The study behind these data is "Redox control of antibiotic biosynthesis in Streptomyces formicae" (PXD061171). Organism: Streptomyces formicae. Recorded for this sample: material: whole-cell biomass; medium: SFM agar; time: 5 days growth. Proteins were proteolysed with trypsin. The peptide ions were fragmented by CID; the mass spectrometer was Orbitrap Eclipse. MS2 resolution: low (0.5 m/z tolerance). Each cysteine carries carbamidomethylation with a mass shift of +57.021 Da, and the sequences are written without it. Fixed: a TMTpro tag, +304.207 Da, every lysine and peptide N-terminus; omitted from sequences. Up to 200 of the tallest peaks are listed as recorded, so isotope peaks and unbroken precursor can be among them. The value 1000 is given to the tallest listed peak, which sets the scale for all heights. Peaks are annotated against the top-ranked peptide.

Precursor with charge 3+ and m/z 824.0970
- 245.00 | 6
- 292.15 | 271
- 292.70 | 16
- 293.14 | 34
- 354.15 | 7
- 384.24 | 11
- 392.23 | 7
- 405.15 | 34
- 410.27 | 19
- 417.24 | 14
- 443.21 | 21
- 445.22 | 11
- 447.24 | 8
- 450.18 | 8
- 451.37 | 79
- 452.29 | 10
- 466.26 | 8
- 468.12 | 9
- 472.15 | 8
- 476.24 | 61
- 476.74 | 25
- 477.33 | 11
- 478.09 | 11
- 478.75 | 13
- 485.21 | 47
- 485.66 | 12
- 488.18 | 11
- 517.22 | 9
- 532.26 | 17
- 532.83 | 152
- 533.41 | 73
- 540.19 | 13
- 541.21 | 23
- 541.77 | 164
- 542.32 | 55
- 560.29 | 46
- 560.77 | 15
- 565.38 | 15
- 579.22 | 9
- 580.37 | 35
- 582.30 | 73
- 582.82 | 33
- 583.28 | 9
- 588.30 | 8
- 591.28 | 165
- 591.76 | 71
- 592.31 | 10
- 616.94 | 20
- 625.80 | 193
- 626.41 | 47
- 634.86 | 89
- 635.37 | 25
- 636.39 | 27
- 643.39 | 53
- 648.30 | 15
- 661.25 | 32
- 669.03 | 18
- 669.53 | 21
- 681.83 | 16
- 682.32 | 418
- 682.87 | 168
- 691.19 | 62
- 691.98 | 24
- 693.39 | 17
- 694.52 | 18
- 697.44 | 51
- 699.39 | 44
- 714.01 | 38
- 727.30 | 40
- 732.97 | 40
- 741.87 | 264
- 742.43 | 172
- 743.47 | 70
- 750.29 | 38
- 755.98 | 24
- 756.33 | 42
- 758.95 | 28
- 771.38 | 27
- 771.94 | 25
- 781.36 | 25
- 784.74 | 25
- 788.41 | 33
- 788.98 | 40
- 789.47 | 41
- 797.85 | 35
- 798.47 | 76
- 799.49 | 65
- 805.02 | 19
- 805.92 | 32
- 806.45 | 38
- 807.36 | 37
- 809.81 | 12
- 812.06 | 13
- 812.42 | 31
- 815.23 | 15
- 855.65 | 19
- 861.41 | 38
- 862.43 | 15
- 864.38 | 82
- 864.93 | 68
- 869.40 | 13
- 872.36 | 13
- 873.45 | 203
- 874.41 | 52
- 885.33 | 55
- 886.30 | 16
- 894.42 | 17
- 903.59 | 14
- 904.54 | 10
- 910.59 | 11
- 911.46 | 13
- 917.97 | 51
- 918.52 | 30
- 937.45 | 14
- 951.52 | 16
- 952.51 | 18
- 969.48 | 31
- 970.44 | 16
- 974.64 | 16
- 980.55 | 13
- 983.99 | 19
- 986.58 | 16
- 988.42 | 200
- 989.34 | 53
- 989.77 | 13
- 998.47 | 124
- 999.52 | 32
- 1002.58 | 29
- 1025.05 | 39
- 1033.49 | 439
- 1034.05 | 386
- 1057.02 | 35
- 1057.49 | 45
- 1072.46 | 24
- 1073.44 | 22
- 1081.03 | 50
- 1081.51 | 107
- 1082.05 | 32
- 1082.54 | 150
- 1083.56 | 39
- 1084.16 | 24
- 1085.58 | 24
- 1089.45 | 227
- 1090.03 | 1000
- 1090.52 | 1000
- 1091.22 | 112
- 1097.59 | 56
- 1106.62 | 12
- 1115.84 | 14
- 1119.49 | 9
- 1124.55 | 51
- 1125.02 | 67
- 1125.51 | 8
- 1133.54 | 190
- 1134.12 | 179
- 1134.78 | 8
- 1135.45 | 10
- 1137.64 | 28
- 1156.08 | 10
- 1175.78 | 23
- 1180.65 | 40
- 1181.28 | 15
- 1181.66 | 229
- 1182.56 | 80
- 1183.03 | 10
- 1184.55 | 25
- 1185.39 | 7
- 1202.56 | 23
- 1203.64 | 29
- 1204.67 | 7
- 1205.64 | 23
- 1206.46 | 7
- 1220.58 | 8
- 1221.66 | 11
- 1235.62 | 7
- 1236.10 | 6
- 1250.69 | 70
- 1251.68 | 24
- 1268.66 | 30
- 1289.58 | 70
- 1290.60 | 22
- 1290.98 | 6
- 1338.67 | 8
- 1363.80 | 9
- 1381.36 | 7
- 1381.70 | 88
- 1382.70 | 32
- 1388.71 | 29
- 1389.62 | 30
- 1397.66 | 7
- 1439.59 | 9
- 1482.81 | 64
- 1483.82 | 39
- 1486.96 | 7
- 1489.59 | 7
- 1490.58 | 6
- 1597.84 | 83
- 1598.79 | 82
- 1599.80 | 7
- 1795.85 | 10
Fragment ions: y2 +SW = 292.15; y3 +I = 405.15; y8 = 873.45; y9 +D = 988.42; y10 +T = 1089.45; y11 +I = 1202.56; y12 +S = 1289.58; y13 +V = 1388.71; b6 = 969.48; b7 +I = 1082.54; b7^2+ = 541.77; b8 +V = 1181.66; b8^2+ = 591.28; b9 +S = 1268.66; b9^2+ = 634.86; b10 +I = 1381.70; b11 +T = 1482.81; b11^2+ = 741.87; b12 +D = 1597.84; b17^2+ = 1033.49; b18^2+ +I = 1090.03; b19^2+ +S = 1133.54; y10-NH3 = 1072.46; y11-H2O = 1184.55; b10-H2O^2+ = 682.32; b18-H2O^2+ or b18-NH3^2+ = 1081.51; y8 isotope = 874.41; b6 isotope = 970.44; y9 isotope = 989.34; b7 isotope = 1083.56; b8 isotope = 1182.56; y11-H2O isotope = 1185.39; y12 isotope = 1290.60; b10 isotope = 1382.70; y13 isotope = 1389.62; b11 isotope = 1483.82; b12 isotope = 1598.79
Peptide matches: {"STFNNTIVSITDPTGNVISW": "90%"}
Mass error: -0.8 ppm; Matched intensity: 44%; Bond coverage: 10 of 19; Protein match: Small ribosomal subunit protein uS11 (rpsK, A0A291QDQ8); Protein positions: 30-49; Taxon: Streptomyces formicae; Precursor neutral mass: 2469.269 Da; Cleavage: one end was not made by the enzyme